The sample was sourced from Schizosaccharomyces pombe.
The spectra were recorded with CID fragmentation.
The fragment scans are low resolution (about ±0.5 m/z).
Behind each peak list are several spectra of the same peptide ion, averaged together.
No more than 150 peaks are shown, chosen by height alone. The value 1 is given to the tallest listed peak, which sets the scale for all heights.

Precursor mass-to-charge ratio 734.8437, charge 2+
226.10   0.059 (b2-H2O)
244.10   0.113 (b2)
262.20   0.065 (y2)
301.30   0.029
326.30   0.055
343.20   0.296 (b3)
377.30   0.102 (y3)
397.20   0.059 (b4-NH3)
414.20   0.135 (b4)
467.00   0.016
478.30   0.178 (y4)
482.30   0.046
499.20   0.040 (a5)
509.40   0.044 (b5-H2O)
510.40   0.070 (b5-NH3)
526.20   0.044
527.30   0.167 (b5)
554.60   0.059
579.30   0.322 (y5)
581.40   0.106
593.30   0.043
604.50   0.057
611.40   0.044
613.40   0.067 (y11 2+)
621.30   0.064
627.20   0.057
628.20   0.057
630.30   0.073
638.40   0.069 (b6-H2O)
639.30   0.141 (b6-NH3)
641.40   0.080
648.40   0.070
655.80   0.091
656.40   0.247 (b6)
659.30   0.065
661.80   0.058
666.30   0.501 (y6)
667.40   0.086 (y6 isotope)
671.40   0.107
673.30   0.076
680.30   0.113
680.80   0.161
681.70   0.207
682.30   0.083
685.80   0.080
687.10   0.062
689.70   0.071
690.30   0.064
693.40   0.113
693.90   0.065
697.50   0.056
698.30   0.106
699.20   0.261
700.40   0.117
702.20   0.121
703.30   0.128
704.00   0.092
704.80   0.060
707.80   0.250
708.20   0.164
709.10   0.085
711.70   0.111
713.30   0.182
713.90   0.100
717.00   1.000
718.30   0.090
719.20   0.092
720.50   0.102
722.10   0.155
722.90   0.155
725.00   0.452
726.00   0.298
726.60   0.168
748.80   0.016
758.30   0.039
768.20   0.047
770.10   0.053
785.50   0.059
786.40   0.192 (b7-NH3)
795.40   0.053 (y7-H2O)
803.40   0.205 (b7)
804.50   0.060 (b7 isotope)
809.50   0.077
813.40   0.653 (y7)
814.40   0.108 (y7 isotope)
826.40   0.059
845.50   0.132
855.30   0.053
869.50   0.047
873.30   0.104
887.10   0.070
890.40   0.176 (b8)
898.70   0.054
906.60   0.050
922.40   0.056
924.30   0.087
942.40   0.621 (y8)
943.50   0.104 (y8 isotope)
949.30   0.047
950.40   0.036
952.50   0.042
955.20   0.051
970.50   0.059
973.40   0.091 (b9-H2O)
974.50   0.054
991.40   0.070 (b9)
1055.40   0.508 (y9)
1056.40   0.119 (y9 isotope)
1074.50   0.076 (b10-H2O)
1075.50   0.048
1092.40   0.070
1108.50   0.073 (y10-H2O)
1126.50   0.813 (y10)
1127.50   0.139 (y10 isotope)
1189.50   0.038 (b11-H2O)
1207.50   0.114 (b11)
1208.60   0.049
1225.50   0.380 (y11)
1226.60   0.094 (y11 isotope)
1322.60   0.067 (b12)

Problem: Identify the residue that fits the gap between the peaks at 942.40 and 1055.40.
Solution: The residue mass of leucine or isoleucine (L/I) is 113.08, which matches the gap of 113.00.

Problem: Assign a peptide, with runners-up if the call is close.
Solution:
- NEVALEFSTTDDK, 0.99